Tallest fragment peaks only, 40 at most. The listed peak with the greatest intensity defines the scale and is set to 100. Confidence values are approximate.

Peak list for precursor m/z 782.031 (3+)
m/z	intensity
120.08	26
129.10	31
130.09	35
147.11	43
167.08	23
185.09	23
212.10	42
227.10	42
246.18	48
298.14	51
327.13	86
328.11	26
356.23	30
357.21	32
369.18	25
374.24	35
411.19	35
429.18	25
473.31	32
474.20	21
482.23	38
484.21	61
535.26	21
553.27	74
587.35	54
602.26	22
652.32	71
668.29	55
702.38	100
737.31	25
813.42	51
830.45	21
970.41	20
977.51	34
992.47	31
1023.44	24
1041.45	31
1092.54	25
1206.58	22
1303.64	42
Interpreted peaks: 147.11 (y1 +K), 246.18 (y2 +V), 374.24 (y3 +Q), 473.31 (y4 +V), 587.35 (y5 +N), 702.38 (y6 +N(deam)), 830.45 (y7 +Q), 977.51 (y8 +F), 1092.54 (y9 +D), 1206.58 (y10 +N), 1303.64 (y11 +P), 652.32 (y11^2+), 185.09 (b2 +PS), 411.19 (b4 +PE), 482.23 (b5 +A), 553.27 (b6 +A), 668.29 (b7 +D), 970.41 (b11), 1041.45 (b12 +A), 129.10 (y1-18), 130.09 (y1-17), 356.23 (y3-18), 357.21 (y3-17), 813.42 (y7-17), 167.08 (b2-18), 535.26 (b6-18), 737.31 (b8-18), 1023.44 (b12-18), 212.10 (PN internal), 227.10 (PE internal), 298.14 (PEA internal), 327.13 (PND internal), 369.18 (PEAA internal), 474.20 (PNDF internal), 484.21 (PEAAD internal), 602.26 (PNDFQ internal), 120.08 (imm F)
Leading candidate: PSPEAADSASGAPNDFQN(deam)NVQVK, 90% / PSPEAADSASGAPNDFQNN(deam)VQVK, 5%
These differ only in where the modification sits.
Formula: C98H150N28O39
Share of listed intensity explained: 95%
Measured neutral mass: 2343.071 Da

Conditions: Origin (species): Homo sapiens. The fragmentation method was HCD.